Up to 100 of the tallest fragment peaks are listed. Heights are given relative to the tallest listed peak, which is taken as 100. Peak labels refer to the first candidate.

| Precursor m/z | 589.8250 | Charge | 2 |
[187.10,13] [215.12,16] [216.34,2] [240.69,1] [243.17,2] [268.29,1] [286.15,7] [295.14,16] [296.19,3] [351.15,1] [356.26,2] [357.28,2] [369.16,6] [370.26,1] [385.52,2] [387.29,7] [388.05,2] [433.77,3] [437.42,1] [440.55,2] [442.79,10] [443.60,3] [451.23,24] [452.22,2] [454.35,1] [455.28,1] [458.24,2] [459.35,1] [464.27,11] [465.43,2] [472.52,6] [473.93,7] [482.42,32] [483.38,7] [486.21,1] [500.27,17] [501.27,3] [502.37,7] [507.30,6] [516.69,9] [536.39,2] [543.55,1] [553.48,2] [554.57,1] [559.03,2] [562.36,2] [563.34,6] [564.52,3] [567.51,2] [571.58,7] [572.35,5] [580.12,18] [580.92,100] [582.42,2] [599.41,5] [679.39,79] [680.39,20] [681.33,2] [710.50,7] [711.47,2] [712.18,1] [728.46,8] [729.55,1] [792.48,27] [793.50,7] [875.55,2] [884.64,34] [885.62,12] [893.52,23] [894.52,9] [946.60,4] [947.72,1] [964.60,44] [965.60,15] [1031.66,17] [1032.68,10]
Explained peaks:
a2: 187.10
b2: 215.12
b3: 286.15
y2: 295.14
b4-H2O: 369.16
b4-H2O isotope: 370.26
b4: 387.29
b8++: 442.79
y3: 451.23
y3 isotope: 452.22
b5-H2O: 482.42
b5-H2O isotope: 483.38
b5: 500.27
b5 isotope: 501.27
y4-NH3: 563.34
y4-NH3 isotope: 564.52
p-H2O++: 580.92
b6: 599.41
y5: 679.39
y5 isotope: 680.39
b7-H2O: 710.50
b7: 728.46
b7 isotope: 729.55
y6: 792.48
y6 isotope: 793.50
b8: 884.64
b8 isotope: 885.62
y7: 893.52
y7 isotope: 894.52
y8-H2O: 946.60
y8-H2O isotope: 947.72
y8: 964.60
y8 isotope: 965.60
b9: 1031.66
b9 isotope: 1032.68
Peptide: TLATLVERFE (very strong, 99%)
Elemental formula: C53H87N13O17
Theoretical neutral mass: 1177.6343 Da
Mass error: +1.0 ppm
Taxon: Thermaerobacillus caldiproteolyticus

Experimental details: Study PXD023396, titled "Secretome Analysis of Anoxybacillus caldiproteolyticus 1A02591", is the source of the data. Sample species: Thermaerobacillus caldiproteolyticus. The protein sample was treated with trypsin for digestion. MS/MS on LTQ Orbitrap Elite, fragmentation by CID. Fragment m/z values are accurate only to about 0.5.